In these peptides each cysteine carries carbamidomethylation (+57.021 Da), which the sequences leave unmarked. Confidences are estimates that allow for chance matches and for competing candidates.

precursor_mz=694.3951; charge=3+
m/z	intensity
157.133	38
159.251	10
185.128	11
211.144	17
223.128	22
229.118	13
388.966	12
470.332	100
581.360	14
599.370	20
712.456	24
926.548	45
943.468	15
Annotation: {"470.332": "y4", "599.370": "y5", "712.456": "y6", "926.548": "y8", "185.128": "b2", "943.468": "b10", "581.360": "y5-H2O", "157.133": "a2", "211.144": "internal PL", "229.118": "internal LD"}
Best hit: ALDSGAVESLVIDVIEPLIK (90%)
Mods: none | Precursor mass error: -1.6 ppm | Share of listed intensity explained: 87% | Backbone bonds with an ion: 6 of 19 | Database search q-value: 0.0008 | Observed mass: 2080.163 Da | Order taken from the database: A1-L2, D3-L10, V11-I12, D13-V14, P17-K20

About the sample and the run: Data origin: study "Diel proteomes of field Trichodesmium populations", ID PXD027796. The digest was prepared with trypsin. The mass spectrometer was Q Exactive HF.